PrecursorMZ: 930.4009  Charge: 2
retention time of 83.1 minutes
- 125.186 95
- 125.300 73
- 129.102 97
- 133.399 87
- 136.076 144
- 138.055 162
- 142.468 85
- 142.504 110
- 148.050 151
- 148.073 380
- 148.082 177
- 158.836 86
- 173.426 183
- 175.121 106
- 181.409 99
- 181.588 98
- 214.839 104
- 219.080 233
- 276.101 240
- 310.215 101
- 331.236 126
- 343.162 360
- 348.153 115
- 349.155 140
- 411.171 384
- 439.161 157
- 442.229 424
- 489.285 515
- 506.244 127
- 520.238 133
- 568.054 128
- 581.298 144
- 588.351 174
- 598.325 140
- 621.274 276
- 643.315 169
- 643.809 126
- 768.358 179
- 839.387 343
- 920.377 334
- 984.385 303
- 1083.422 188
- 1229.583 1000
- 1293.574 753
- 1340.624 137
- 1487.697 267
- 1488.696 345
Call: AM[+15.9949]GYQPLVTM[+15.9949]DDAMER - almost certain, 99%
Elemental formula: C76H122N20O28S3
Intensity explained: 42%
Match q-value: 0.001
Protein match: Sterol-4-alpha-carboxylate 3-dehydrogenase, decarboxylating (NSDHL, Q15738)
Residues: 346-361
Protein's organism: Homo sapiens
Observed mass: 1858.787 Da
Order not shown by the fragments: A1-M2, P6-V8, T9-D11, A13-E15
Assigned peaks: 175.121 y1, 506.244 y4, 621.274 y5, 984.385 y8, 1293.574 y11, 219.080 b2, 276.101 b3, 439.161 b4, 920.377 y8-CH4SO, 1229.583 y11-CH4SO, 411.171 a4, 310.215 int PLV, 349.155 int GYQ, 136.076 imm Y

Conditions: The sample was prepared from Homo sapiens. Sample details: strain: HEK293T; material: cells; genotype: 3x-FLAG-viperin overexpression; treatment: anti-FLAG pull-down; extract: anti-FLAG immunoprecipitation. Proteins were subjected to digestion with trypsin. These are HCD spectra acquired on Orbitrap Fusion.